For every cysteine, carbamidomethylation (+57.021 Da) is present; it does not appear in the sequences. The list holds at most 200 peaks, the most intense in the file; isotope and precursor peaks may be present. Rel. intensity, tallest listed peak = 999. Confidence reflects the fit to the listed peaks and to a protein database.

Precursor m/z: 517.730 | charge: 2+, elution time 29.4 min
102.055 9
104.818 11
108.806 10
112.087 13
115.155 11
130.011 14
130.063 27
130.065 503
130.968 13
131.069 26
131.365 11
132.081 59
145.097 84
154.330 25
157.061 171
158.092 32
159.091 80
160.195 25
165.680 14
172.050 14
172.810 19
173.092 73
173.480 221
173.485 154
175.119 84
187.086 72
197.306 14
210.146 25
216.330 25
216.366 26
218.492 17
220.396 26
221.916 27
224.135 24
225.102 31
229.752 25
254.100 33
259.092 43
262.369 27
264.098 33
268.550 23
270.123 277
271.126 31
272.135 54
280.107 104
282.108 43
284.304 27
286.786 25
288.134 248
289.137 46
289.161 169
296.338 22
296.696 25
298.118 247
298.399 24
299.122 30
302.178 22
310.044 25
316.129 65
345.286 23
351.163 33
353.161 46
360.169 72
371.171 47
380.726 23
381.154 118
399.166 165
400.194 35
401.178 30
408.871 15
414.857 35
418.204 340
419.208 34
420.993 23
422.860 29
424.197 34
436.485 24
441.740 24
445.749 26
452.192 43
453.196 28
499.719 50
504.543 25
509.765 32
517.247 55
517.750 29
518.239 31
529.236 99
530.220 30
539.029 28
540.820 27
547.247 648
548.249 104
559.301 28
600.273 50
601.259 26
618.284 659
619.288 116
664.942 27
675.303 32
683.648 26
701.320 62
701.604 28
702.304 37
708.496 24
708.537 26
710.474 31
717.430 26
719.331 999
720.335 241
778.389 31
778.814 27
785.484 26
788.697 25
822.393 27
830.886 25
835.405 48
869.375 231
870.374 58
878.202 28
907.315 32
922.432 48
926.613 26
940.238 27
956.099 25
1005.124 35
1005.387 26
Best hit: EWTAEENR (99%)
Modified residues: none
Calculated monoisotopic mass: 1033.4465 Da
Explained intensity: 55%
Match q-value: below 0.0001
Neutral mass: 1033.445 Da
Residues the ladder does not order: E1-W2
Assignments: 175.119 y_1+; 289.161 y_2+; 418.204 y_3+; 547.247 y_4+; 618.284 y_5+; 719.331 y_6+; 360.169 y_6++; 316.129 b_2+; 158.092 y_1-NH3+; 272.135 y_2-NH3+; 400.194 y_3-H2O+; 401.178 y_3-NH3+; 529.236 y_4-H2O+; 530.220 y_4-NH3+; 600.273 y_5-H2O+; 601.259 y_5-NH3+; 701.320 y_6-H2O+; 702.304 y_6-NH3+; 351.163 y_6-H2O++; 298.118 b_2-H2O+; 399.166 b_3-H2O+; 102.055 a_1+; 288.134 a_2+; 145.097 int TA-CO; 173.092 int TA; 259.092 int EE; 112.087 immonium R-NH3; 159.091 immonium W; 289.137 a_2+ 13C; 299.122 b_2-H2O+ 13C; 419.208 y_3+ 13C; 548.249 y_4+ 13C; 619.288 y_5+ 13C; 720.335 y_6+ 13C

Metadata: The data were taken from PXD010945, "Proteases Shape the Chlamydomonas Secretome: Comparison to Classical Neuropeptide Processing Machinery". The sample was obtained from Chlamydomonas reinhardtii. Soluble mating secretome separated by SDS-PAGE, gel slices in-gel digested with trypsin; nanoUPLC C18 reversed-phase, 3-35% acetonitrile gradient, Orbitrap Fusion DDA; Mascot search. Recorded for this sample: material: soluble secretome of mating gametes; extract: SDS-PAGE gel slice, tryptic digest. Proteolysis: trypsin. Mass spectrometer Orbitrap Fusion, fragmentation HCD.